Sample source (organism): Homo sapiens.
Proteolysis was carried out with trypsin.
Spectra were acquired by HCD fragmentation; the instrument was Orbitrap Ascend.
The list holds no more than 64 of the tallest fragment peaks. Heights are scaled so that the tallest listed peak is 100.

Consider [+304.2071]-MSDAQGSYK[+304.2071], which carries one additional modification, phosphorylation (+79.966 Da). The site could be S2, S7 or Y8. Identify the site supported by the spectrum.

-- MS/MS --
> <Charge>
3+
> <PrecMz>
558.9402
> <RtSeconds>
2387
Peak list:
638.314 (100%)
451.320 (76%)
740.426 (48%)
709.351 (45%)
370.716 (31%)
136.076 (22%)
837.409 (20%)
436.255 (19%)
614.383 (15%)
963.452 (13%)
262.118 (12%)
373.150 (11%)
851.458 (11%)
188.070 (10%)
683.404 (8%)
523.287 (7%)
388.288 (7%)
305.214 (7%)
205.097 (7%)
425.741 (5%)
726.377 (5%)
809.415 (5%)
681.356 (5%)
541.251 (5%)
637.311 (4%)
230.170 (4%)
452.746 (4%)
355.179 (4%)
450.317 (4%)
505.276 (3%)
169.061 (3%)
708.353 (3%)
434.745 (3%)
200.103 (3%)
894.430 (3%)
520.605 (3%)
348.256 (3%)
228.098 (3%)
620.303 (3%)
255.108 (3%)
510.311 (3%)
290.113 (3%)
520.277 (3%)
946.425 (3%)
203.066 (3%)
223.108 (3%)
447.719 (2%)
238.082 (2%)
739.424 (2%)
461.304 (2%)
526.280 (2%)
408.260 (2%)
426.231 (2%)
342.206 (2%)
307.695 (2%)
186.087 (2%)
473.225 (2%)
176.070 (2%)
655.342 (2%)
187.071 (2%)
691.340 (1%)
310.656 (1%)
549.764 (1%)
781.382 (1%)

So it is S7: [+304.2071]-MSDAQGS[+79.9663]YK[+304.2071]. Ion evidence (y2++ at 307.695 and y2 at 614.383) fits S7, not Y8. There is a fit between b3 at 638.314, b4 at 709.351 and b5 at 837.409 and S7, and none between b3 at 638.314, b4 at 709.351 and b5 at 837.409 and S2.

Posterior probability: 0.99
Peak assignments:
- Imm-Y, 136.076
- int QG, 186.087
- int DA, 187.071
- int AQ, 200.103
- int SD, 203.066
- whole tag, 305.214
- y2++, 307.695
- y3-H3PO4++, 342.206
- y4-H3PO4++, 370.716
- a1, 408.260
- y5-H3PO4++, 434.745
- b1, 436.255
- y1, 451.320
- b2-H2O, 505.276
- b2, 523.287
- prec-H3PO4+++, 526.280
- y2, 614.383
- b3-H2O, 620.303
- b3, 638.314
- a4, 681.356
- y3-H3PO4, 683.404
- b4-H2O, 691.340
- b4, 709.351
- y4-H3PO4, 740.426
- y3, 781.382
- a5, 809.415
- b5, 837.409
- b6, 894.430
- b7-H3PO4, 963.452